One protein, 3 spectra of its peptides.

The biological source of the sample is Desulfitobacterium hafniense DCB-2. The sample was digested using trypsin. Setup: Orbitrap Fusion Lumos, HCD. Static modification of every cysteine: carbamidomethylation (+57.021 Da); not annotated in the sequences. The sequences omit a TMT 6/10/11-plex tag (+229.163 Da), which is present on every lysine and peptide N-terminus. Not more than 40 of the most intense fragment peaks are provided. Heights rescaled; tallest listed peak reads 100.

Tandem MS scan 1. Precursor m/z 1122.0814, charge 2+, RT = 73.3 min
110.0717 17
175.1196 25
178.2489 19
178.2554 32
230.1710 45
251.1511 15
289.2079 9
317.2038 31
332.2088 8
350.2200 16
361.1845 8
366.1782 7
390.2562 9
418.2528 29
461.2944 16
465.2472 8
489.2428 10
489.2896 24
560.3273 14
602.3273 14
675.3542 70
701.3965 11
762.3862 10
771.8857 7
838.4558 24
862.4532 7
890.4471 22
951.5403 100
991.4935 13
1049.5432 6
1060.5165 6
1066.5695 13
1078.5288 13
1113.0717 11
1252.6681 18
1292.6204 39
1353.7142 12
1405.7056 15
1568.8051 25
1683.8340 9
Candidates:
  STAADSQTSVDIHVLQGER, very strong
Fragment assignments: 110.0717 = imm(H) | 175.1196 = y1 | 230.1710 = intact tag | 251.1511 = IH internal | 289.2079 = a1 | 317.2038 = b1 | 350.2200 = IHV internal | 361.1845 = y3 | 366.1782 = DIH internal | 390.2562 = a2 | 418.2528 = b2 | 461.2944 = a3 | 465.2472 = VDIH internal | 489.2428 = y4 | 489.2896 = b3 | 560.3273 = b4 | 602.3273 = y5 | 675.3542 = b5 | 701.3965 = y6 | 762.3862 = b6 | 771.8857 = b13++ | 838.4558 = y7 | 862.4532 = a7 | 890.4471 = b7 | 951.5403 = y8 | 991.4935 = b8 | 1049.5432 = y9-NH3 | 1060.5165 = b9-H2O | 1066.5695 = y9 | 1078.5288 = b9 | 1113.0717 = p-H2O++ | 1252.6681 = y11 | 1292.6204 = b11 | 1353.7142 = y12 | 1405.7056 = b12 | 1568.8051 = y14 | 1683.8340 = y15

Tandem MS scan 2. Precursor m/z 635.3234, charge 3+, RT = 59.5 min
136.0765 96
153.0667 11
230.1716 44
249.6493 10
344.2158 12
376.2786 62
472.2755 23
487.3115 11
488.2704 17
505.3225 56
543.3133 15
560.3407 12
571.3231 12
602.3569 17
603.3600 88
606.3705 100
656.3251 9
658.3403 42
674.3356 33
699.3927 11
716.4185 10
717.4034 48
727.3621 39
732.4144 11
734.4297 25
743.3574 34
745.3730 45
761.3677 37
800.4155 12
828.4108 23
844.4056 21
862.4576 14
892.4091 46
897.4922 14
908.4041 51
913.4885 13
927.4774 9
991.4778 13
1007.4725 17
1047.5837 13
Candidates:
  NQADSM[Dioxidation]VYQTEK, strong
Fragment assignments: 136.0765 = imm(Y) | 230.1716 = intact tag | 344.2158 = b1 | 376.2786 = y1 | 472.2755 = b2 | 487.3115 = y2-H2O | 505.3225 = y2 | 543.3133 = b3 | 606.3705 = y3 | 658.3403 = b4 | 716.4185 = y4-H2O | 717.4034 = y4-NH3 | 727.3621 = b5-H2O | 734.4297 = y4 | 745.3730 = b5 | 897.4922 = y5 | 908.4041 = b6 | 1007.4725 = b7

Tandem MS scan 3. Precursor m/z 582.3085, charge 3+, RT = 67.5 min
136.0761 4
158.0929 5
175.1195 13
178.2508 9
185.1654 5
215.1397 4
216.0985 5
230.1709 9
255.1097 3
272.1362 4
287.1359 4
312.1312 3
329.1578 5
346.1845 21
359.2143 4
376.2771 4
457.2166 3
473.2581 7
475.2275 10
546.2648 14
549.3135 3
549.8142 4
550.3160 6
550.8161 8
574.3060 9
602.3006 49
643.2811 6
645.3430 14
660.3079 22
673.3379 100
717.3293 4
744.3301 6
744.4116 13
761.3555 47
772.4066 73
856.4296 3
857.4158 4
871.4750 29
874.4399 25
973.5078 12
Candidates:
  EGGEAVVITNAEGNR, very strong
Fragment assignments: 158.0929 = y1-NH3 | 175.1195 = y1 | 215.1397 = IT internal | 216.0985 = TN internal | 230.1709 = intact tag | 272.1362 = y2-NH3 | 287.1359 = TNA internal | 329.1578 = y3-NH3 | 346.1845 = y3 | 359.2143 = b1 | 457.2166 = y4-H2O | 473.2581 = b3 | 475.2275 = y4 | 546.2648 = y5 | 574.3060 = a4 | 602.3006 = b4 | 643.2811 = y6-NH3 | 645.3430 = a5 | 660.3079 = y6 | 673.3379 = b5 | 744.3301 = y7-NH3 | 744.4116 = a6 | 761.3555 = y7 | 772.4066 = b6 | 856.4296 = y8-H2O | 857.4158 = y8-NH3 | 871.4750 = b7 | 874.4399 = y8 | 973.5078 = y9

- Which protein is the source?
  Chaperone protein DnaK (dnaK, B8FUN4).

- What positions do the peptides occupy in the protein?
  EGGEAVVITNAEGNR (20-34), STAADSQTSVDIHVLQGER (398-416), NQADSMVYQTEK (508-519).

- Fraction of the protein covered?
  Coverage: 46 of 614 residues, 7%.